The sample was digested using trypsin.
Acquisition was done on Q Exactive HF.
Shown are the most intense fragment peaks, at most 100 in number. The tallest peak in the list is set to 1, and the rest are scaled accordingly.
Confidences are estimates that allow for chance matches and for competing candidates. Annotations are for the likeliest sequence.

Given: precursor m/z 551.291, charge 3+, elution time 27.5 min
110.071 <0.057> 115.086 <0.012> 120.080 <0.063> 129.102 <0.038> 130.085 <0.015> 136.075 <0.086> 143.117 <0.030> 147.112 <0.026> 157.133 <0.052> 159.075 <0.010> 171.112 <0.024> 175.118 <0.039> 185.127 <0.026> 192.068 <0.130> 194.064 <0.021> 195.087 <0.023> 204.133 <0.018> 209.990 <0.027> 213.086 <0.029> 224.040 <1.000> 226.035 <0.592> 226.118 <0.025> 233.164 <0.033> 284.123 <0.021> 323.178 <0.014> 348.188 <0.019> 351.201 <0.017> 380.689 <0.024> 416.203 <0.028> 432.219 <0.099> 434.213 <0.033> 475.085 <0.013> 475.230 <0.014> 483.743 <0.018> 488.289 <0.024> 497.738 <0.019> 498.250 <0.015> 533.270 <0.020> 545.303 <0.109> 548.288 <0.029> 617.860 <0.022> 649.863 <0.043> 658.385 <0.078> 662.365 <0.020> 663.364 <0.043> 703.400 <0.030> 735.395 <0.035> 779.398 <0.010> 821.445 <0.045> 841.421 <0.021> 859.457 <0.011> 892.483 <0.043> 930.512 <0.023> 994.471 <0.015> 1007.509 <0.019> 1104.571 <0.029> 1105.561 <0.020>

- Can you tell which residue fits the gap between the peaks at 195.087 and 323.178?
  For a gap of 128.091, the match is lysine (K), with residue mass 128.095.

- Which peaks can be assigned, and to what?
  175.118 is y1 +R, 432.219 is y4 +GAE, 545.303 is y5 +L, 658.385 is y6 +L, 821.445 is y7 +Y, 892.483 is y8 +A, 1007.509 is y9 +D, 1104.571 is y10 +P, 195.087 is b2 +HG, 323.178 is b3 +K, 548.288 is b5 +PQ, 380.689 is b7^2+ +PD, 416.203 is b8^2+ +A, 994.471 is b9 +Y, 497.738 is b9^2+, 284.123 is internal-PDA, 348.188 is internal-AYL, 110.071 is imm(H), 136.075 is imm(Y)

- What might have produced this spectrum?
  HGKPQPDAYLLGAER, 99%